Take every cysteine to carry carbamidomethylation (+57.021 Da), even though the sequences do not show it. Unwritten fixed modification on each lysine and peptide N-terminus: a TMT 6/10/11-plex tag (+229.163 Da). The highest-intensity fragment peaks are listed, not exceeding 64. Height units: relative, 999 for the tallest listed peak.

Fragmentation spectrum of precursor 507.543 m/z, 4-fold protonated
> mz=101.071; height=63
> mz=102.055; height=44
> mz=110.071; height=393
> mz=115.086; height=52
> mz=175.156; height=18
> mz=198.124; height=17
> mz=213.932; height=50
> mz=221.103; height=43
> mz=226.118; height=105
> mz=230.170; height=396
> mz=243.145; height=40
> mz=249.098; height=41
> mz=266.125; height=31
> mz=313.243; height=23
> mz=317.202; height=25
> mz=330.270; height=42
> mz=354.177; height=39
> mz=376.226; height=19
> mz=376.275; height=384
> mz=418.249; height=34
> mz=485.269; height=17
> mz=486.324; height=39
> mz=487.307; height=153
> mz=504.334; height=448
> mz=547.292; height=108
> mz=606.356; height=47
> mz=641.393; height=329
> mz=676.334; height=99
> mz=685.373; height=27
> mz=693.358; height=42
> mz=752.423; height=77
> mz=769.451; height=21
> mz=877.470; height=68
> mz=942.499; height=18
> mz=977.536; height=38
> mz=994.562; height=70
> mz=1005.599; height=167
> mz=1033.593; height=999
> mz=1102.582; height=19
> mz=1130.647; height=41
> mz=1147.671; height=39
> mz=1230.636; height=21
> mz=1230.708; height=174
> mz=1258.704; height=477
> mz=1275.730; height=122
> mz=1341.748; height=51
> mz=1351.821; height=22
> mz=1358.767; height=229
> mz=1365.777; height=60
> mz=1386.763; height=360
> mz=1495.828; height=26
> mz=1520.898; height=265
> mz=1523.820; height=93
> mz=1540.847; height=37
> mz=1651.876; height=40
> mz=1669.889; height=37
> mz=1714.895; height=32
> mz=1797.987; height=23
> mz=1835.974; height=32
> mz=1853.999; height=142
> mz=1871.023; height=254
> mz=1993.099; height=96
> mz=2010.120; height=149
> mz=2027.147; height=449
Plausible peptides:
#1 STEEKPQQHQK: 99%
Modified residues: only the fixed ones
Monoisotopic mass: 2026.1416 Da
Intensity explained: 76%
Taxon: Homo sapiens
Precursor neutral mass: 2026.143 Da
Order taken from the database: none
Peak assignments: immonium Q at 101.071, immonium E at 102.055, immonium H at 110.071, internal PQ-CO at 198.124, internal PQ at 226.118, tag ion at 230.170, internal QH at 266.125, b1 at 317.202, internal PQQ at 354.177, y1 at 376.275, b2 at 418.249, y2-H2O at 486.324, y2-NH3 at 487.307, y2 at 504.334, b3 at 547.292, y3 at 641.393, b4 at 676.334, b8-NH3^2+ at 685.373, y4-NH3 at 752.423, y4 at 769.451, y6-NH3 at 977.536, y6 at 994.562, a5 at 1005.599, b5 at 1033.593, b6 at 1130.647, a7 at 1230.708, b7 at 1258.704, y7 at 1351.821, a8 at 1358.767, b8 at 1386.763, a9 at 1495.828, b9 at 1523.820, b10 at 1651.876, precursor at 2027.147

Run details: The sample under study is from Homo sapiens. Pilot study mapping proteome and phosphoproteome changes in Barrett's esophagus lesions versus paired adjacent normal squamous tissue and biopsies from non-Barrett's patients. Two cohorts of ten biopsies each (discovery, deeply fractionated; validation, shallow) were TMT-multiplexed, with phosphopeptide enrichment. The sample: material: esophageal biopsy; multiplexed: Barrett's esophagus, paired adjacent normal and non-Barrett's control biopsies. The sample was digested using trypsin. Spectra were acquired on Q Exactive HF-X. Fragments with a clear isotope pattern were recalculated as singly charged ions.